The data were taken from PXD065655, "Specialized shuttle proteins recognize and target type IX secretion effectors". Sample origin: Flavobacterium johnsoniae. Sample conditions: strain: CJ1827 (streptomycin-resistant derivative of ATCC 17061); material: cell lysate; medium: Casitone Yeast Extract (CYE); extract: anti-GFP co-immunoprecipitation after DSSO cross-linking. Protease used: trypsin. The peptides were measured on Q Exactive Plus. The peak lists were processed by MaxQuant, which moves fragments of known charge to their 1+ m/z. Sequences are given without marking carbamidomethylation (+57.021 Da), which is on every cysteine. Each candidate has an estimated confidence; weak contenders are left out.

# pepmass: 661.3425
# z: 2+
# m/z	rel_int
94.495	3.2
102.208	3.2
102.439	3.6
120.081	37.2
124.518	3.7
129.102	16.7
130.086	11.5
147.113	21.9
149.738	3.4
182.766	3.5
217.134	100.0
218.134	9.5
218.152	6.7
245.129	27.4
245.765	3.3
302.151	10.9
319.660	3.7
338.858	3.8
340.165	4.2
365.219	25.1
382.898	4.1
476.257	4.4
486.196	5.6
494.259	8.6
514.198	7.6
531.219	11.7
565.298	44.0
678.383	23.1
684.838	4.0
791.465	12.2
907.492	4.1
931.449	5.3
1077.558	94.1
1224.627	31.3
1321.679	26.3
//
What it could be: {"PFGNDLLAEFAK": "confident, 99%"}
Mods: none
Error: -0.7 ppm
Measured neutral mass: 1320.670 Da
Specificity: one end was not made by the enzyme
Residues the ladder does not order: N4-D5
Matched peaks:
a2 217.134
y10 1077.558
y5 565.298
immonium F 120.081
y11 1224.627
b2 245.129
p 1321.679
y3 365.219
y6 678.383
y1 147.113
y1-H2O 129.102
y7 791.465
b5 531.219
y1-NH3 130.086
b3 302.151
y4 494.259
b5-NH3 514.198
y2 218.152